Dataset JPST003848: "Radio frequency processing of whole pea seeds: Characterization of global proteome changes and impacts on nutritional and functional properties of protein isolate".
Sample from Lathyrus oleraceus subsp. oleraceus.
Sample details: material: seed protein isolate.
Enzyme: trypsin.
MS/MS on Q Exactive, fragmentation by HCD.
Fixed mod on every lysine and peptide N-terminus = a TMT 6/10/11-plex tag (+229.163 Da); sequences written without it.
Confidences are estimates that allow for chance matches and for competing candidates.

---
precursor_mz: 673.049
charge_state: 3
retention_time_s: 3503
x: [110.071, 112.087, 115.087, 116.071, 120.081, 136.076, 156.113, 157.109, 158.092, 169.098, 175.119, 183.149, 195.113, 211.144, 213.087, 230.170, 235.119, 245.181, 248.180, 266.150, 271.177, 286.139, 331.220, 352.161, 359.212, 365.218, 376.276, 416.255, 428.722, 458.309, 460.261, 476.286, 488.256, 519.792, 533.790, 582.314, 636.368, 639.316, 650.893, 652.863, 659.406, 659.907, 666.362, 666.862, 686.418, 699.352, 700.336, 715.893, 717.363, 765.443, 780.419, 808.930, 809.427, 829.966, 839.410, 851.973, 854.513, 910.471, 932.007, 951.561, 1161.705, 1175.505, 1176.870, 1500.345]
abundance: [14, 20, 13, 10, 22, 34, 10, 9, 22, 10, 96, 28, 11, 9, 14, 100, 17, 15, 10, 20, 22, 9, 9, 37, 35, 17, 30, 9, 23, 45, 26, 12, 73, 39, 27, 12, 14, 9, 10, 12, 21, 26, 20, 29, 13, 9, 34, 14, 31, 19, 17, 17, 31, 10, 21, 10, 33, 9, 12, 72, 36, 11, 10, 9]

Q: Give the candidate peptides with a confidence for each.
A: {"EEPDRPIPPAVEGLLR": "very high"}

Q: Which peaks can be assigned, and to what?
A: 112.087: imm. R-NH3; 157.109: y1-H2O; 158.092: y1-NH3; 169.098: int PA; 175.119: y1; 183.149: int PI-CO; 195.113: int PP; 211.144: int PI; 213.087: int PD; 230.170: intact tag; 266.150: int PPA; 271.177: y2-NH3; 286.139: int VEG; 331.220: a1; 359.212: b1; 365.218: int PPAV; 428.722: b5^2; 458.309: y4; 460.261: a2; 476.286: y9^2; 488.256: b2; 533.790: b7^2; 582.314: b8^2; 650.893: y12-NH3^2; 659.406: y12^2; 659.907: y12^2 13C; 666.362: b10^2; 666.862: b10^2 13C; 686.418: y6; 700.336: b4; 715.893: b11^2; 765.443: y14^2; 780.419: b12^2; 808.930: b13^2; 809.427: b13^2 13C; 829.966: y15^2; 839.410: b5-NH3; 854.513: y8; 951.561: y9; 1161.705: y11

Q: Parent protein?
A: K Homology domain-containing protein (KIW84_050321, A0A9D4WH47, Pisum sativum), residues 83 to 98; it is shared, with other genes numbering 1.

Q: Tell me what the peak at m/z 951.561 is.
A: The signal at m/z 951.561 is annotated y9: the last 9 residues (PPAVEGLLR), charge 1+.

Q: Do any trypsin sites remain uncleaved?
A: None present.

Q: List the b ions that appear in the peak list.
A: b1, b2, b4, b5, b7, b8, b10, b11, b12 and b13.